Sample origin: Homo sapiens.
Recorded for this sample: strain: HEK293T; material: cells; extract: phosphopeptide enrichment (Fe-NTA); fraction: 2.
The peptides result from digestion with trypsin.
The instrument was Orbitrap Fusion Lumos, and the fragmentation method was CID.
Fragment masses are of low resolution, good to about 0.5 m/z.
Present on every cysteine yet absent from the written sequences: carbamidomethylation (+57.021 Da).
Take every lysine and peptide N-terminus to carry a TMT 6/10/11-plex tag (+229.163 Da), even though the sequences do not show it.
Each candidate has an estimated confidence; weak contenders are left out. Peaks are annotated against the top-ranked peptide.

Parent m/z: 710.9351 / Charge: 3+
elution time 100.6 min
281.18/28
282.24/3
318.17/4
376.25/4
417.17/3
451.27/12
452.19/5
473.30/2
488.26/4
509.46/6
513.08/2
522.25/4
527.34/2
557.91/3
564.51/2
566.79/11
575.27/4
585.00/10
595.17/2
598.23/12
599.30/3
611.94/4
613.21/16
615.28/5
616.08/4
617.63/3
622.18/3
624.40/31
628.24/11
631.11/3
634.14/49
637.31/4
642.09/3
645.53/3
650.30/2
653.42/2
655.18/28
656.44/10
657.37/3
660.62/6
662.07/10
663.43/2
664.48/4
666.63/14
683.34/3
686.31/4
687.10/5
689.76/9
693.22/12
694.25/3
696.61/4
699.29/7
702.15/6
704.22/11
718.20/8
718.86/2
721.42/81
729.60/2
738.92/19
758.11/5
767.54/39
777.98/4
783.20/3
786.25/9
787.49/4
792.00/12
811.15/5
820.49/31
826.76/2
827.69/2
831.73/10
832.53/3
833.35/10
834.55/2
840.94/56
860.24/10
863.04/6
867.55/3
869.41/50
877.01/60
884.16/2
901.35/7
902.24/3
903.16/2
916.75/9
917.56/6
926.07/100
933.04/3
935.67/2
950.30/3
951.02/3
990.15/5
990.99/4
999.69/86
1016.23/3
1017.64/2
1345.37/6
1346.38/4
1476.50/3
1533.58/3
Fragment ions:
281.18  y(2)
451.27  y(4)
598.23  y(5)
655.18  y(6)
786.25  y(7)
901.35  y(8)
1016.23  y(9)
488.26  b(2)
575.27  b(3)
704.22  b(4)
833.35  b(5)
1345.37  b(9)
1476.50  b(10)
738.92  b(10)++
1533.58  b(11)
767.54  b(11)++
840.94  b(12)++
869.41  b(13)++
926.07  b(14)++
999.69  b(15)++
376.25  y(3)-H2O
637.31  y(6)-H2O
686.31  b(4)-H2O
566.79  b(8)-H3PO4++
624.40  b(9)-H3PO4++
689.76  b(10)-H3PO4++
718.20  b(11)-H3PO4++
792.00  b(12)-H3PO4++
831.73  b(12)-H2O++
820.49  b(13)-H3PO4++
860.24  b(13)-H2O++
877.01  b(14)-H3PO4++
916.75  b(14)-H2O++
452.19  y(4) M+1
599.30  y(5) M+1
834.55  b(5) M+1
1346.38  b(9) M+1
ID: EESEES(+79.97)DDDMGFGLFD
Confidence: probable
Next best: n/a
Modifications: phosphorylation on S6
Theoretical neutral mass: 2129.7863 Da
Mass error: -1.3 ppm